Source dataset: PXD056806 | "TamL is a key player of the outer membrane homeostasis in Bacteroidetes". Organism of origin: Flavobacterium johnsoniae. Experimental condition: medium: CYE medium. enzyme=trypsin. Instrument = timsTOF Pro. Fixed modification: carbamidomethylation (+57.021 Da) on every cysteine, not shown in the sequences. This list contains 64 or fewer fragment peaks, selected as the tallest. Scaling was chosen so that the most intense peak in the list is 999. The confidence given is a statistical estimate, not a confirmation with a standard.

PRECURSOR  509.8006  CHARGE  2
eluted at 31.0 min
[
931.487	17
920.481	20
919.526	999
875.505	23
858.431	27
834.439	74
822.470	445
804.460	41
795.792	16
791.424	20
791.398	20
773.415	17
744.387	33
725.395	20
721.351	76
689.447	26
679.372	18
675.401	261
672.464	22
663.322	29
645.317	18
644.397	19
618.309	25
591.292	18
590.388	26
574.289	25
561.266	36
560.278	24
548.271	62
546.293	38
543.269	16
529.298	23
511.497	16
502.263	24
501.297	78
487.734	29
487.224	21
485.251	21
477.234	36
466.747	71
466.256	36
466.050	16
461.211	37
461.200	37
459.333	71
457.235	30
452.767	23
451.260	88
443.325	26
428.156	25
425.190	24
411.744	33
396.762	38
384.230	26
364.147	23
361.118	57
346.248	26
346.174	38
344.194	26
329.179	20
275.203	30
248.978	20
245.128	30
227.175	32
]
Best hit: VPFTDIAKK, secure, 99%
Formula: C48H79N11O13 | Monoisotopic mass: 1017.5859 Da | Intensity explained: 64% | Cleavages seen: 6 of 8 | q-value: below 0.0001 | Source protein: Transcriptional regulator (BKM63_18305, A0A1B2U4Y1) | Taxon: Flavobacterium johnsoniae | Residues whose order the peaks leave open: T4-D5
Marked peaks: 919.526 y8, 822.470 y7, 675.401 y6, 451.260 y8-H2O(2+), 501.297 precursor-NH3(2+), 459.333 y4, 804.460 y7-H2O, 346.174 int. PFT, 461.200 int. PFTD, 477.234 int. FTDI, 744.387 b7, 411.744 y7(2+), 245.128 int. PF, 275.203 y2, 344.194 b3, 346.248 y3, 574.289 int. PFTDI, 560.278 b5